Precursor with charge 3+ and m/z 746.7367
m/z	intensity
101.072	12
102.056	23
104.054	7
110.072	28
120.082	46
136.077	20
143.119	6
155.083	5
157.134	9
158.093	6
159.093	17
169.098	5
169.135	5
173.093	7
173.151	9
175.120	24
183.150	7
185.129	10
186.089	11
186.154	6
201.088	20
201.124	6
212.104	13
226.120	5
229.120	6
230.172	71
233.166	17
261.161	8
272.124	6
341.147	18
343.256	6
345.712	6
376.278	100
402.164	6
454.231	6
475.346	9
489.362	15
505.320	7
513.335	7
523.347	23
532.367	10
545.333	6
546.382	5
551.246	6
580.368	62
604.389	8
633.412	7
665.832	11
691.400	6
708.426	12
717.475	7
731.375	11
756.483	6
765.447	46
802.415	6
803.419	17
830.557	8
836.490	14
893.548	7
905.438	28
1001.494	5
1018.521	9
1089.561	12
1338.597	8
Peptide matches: {"LFGSVTNADIAEALAGQGFK(tmt)": "99%"}
Molecular formula: C98[13C]4H161N24[15N]O31
Calculated mass: 2237.1895 Da
Share of listed intensity explained: 62%
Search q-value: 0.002
Protein: Large ribosomal subunit protein bL9 (rplI, Q0K9E8)
Organism: Cupriavidus necator
Precursor neutral mass: 2237.188 Da
Fragment ions:
101.072	12	imm. Q
102.056	23	imm. E
104.054	7	unknown
110.072	28	unknown
120.082	46	imm. F
136.077	20	unknown
143.119	6	unknown
155.083	5	unknown
157.134	9	int. IA-CO
158.093	6	int. NA-CO
159.093	17	unknown
169.098	5	unknown
169.135	5	unknown
173.093	7	int. AE-CO
173.151	9	unknown
175.120	24	unknown
183.150	7	unknown
185.129	10	int. IA
186.089	11	int. NA
186.154	6	unknown
201.088	20	int. AE
201.124	6	int. VT
212.104	13	unknown
226.120	5	unknown
229.120	6	int. DI
230.172	71	tag ion
233.166	17	a2
261.161	8	b2
272.124	6	int. AEA
341.147	18	unknown
343.256	6	unknown
345.712	6	unknown
376.278	100	y1
402.164	6	int. TNAD
454.231	6	unknown
475.346	9	unknown
489.362	15	unknown
505.320	7	unknown
513.335	7	unknown
523.347	23	y2
532.367	10	unknown
545.333	6	unknown
546.382	5	unknown
551.246	6	unknown
580.368	62	y3
604.389	8	unknown
633.412	7	unknown
665.832	11	unknown
691.400	6	y4-NH3
708.426	12	y4
717.475	7	unknown
731.375	11	unknown
756.483	6	unknown
765.447	46	y5
802.415	6	unknown
803.419	17	unknown
830.557	8	unknown
836.490	14	y6
893.548	7	unknown
905.438	28	b9
1001.494	5	b10-NH3
1018.521	9	b10
1089.561	12	b11
1338.597	8	unknown

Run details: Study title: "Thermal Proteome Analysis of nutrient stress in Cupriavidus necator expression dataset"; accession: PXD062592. Biological source: Cupriavidus necator H16. Sample details: strain: H16; material: cells. The sample was digested using trypsin. Data acquired on Q Exactive. Fragments with a clear isotope pattern were recalculated as singly charged ions.